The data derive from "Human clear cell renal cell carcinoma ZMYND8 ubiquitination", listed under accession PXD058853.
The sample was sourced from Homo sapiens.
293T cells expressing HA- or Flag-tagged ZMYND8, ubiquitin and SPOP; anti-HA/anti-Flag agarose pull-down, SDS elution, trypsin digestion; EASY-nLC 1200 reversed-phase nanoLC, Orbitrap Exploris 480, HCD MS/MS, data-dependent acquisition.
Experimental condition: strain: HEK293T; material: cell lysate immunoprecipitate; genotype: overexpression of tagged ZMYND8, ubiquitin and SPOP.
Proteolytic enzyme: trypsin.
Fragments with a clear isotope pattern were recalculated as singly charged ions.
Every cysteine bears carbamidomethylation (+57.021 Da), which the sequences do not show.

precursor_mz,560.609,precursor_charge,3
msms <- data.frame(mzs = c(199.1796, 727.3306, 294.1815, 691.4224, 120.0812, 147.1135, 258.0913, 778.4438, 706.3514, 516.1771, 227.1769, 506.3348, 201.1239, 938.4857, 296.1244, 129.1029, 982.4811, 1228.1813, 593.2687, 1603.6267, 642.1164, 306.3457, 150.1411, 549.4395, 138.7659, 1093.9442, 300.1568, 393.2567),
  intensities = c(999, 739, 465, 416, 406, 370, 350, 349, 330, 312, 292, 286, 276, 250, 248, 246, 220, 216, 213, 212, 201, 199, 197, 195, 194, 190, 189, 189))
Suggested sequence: LLPCEECSGQLVFK
P(correct): 99%
Runners-up: none found
PTMs: only the fixed ones; Chemical formula: C73H118N18O23S2; Calculated mass: 1678.8059 Da; Matched intensity: 65%; Cleavages seen: 8 of 13; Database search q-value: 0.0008; Protein: Poly [ADP-ribose] polymerase 1 (PARP1, P09874); Protein positions: 292-305; Protein's organism: Homo sapiens; Termini: one end was not made by the enzyme
Ion assignments:
mz,ion
147.11,y1 +K
294.18,y2 +F
393.26,y3 +V
506.33,y4 +L
691.42,y6 +GQ
778.44,y7 +S
938.49,y8 +C
727.33,y12^2
227.18,b2 +LL
129.10,y1-H2O
199.18,a2
258.09,internal-PC
516.18,internal-PCEE
120.08,Imm-F